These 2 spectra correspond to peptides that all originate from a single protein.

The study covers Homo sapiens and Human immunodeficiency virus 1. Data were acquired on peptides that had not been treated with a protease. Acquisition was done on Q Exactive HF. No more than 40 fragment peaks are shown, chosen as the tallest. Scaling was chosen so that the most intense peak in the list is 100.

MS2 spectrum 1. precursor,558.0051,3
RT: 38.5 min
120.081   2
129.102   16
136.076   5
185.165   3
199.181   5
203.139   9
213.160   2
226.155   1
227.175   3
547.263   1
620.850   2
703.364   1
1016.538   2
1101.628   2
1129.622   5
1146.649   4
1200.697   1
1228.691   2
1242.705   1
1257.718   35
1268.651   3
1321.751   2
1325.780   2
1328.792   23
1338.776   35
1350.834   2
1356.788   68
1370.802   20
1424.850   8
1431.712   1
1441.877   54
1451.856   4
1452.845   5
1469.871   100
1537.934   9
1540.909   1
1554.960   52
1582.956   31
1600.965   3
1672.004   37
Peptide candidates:
1. RNFERNKAIKVIIA (0.99)
Fragment annotation: {"imm F": 120.081, "int. VI-CO": 185.165, "int. II-CO": 199.181, "y2+": 203.139, "int. VI": 213.160, "int. II": 227.175, "b4+": 547.263, "b10-NH3++": 620.850, "b5+": 703.364, "b8+": 1016.538, "a9+": 1101.628, "b9+": 1129.622, "b10+": 1257.718, "a11+": 1328.792, "b11-H2O+": 1338.776, "b11+": 1356.788, "a12+": 1441.877, "b12-H2O+": 1451.856, "b12-NH3+": 1452.845, "b12+": 1469.871, "a13+": 1554.960, "b13+": 1582.956, "precursor+": 1672.004}

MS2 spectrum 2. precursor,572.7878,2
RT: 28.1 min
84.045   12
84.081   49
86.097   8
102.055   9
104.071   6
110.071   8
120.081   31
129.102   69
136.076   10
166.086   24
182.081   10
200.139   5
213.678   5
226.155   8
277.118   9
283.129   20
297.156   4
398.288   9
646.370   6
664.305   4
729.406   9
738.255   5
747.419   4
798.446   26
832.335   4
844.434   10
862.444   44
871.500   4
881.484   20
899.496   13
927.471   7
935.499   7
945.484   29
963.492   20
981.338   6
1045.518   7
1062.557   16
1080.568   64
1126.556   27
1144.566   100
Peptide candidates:
1. RLKTM(ox)TDTY (0.99)
Fragment annotation: {"imm K-NH3": 84.081, "imm L/I": 86.097, "imm Y": 136.076, "y1+": 182.081, "y2+": 283.129, "b3+": 398.288, "b5+": 646.370, "b6-H2O+": 729.406, "b6+": 747.419, "b7-CH4SO+": 798.446, "b7-H2O+": 844.434, "b7+": 862.444, "b8-CH4SO+": 899.496, "a8+": 935.499, "b8-H2O+": 945.484, "b8+": 963.492, "precursor+": 1144.566}

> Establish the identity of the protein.
C-C chemokine receptor type 7 (CCR7, P32248, Homo sapiens).

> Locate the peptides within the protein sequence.
RLKTMTDTY (88-96), RNFERNKAIKVIIA (254-267).

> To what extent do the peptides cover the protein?
Coverage = 23/378 residues = 6%.